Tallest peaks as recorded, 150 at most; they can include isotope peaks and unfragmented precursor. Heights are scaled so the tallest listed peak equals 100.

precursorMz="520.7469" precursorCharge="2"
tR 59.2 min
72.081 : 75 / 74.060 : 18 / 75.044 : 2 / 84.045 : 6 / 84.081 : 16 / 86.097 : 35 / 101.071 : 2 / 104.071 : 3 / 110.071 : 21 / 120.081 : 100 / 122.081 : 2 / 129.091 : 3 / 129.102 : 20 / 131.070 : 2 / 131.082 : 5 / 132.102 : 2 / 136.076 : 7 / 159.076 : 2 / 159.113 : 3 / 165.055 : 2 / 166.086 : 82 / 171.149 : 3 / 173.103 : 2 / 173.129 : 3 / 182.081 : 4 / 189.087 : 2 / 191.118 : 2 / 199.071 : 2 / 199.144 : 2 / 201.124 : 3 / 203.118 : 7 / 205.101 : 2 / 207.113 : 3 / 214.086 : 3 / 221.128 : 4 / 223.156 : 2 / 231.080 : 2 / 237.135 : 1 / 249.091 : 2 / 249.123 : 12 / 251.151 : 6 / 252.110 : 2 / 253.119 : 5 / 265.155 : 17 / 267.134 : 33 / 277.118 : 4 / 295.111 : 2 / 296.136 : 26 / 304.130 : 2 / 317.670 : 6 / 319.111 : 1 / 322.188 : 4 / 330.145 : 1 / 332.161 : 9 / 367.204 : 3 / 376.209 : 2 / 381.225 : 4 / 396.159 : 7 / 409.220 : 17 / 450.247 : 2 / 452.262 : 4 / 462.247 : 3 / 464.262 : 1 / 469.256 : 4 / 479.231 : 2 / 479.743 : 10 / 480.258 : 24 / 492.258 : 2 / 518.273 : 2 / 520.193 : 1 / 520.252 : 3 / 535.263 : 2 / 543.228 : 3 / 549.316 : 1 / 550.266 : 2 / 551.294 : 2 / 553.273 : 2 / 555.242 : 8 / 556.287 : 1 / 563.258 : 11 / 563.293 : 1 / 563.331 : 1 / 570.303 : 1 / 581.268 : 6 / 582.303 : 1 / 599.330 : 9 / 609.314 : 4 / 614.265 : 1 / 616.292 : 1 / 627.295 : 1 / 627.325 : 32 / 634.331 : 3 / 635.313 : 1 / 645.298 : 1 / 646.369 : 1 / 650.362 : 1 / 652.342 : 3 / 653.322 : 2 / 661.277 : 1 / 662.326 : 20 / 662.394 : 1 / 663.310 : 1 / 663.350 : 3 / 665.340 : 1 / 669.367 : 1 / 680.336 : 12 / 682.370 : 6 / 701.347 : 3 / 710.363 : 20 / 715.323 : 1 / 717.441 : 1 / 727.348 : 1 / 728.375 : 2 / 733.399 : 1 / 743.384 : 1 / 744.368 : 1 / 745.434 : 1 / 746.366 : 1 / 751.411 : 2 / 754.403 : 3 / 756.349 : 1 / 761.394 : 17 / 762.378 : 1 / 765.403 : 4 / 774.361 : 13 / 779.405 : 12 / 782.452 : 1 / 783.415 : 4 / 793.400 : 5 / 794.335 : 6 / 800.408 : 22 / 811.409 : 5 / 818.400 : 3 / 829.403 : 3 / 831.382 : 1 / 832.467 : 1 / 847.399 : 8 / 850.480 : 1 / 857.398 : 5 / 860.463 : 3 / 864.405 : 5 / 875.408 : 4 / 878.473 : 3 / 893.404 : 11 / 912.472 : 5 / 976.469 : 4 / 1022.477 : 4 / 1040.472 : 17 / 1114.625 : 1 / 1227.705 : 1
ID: SAHLAFM[Oxidation]TF (confidence 99%)
Molecular formula: C48H69N11O13S | Theoretical neutral mass: 1039.4797 Da | Precursor mass error: -0.4 ppm | Explained intensity: 51% | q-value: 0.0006 | Protein: Voltage-gated purine nucleotide uniporter SLC17A9 (SLC17A9, Q9BYT1) | Location: 115-123 | Protein's organism: Homo sapiens | Observed mass: 1039.479 Da
Peak identities:
imm T: 74.06
imm L/I: 86.10
imm H: 110.07
imm F: 120.08
a2: 131.08
b2: 159.08
y1: 166.09
HL-CO internal: 223.16
M[Oxidation]T-H2O internal: 231.08
M[Oxidation]T internal: 249.09
y2-H2O: 249.12
HL internal: 251.15
y2: 267.13
FM[Oxidation] internal: 295.11
b3: 296.14
AHL internal: 322.19
a4: 381.23
y3-H2O: 396.16
b4: 409.22
a5: 452.26
b5-H2O: 462.25
HLAF internal: 469.26
LAFM[Oxidation] internal: 479.23
b5: 480.26
y4-H2O: 543.23
a6: 599.33
b6-H2O: 609.31
y5-H2O: 614.27
b6: 627.33
b7-CH4SO: 710.36
y6-H2O: 727.35
a7: 746.37
b7-H2O: 756.35
b7: 774.36
b8-CH4SO: 811.41
b8-H2O: 857.40
y7-H2O: 864.41
b8: 875.41

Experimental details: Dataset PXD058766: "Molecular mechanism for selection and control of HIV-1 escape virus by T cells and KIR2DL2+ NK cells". Organisms in this study: Homo sapiens and Human immunodeficiency virus 1. Recorded for this sample: strain: CD4.221-C*12:02; material: B lymphoblastoid cells; treatment: HIV-1 NL4-3 PolV472A infection; genotype: virus Pol V472A mutant; time: 3 days post infection; extract: HLA class I peptides (W6/32 immunoprecipitation); fraction: even fraction pool. The peptides under study were measured in the absence of a protease digestion step. MS used: Q Exactive HF.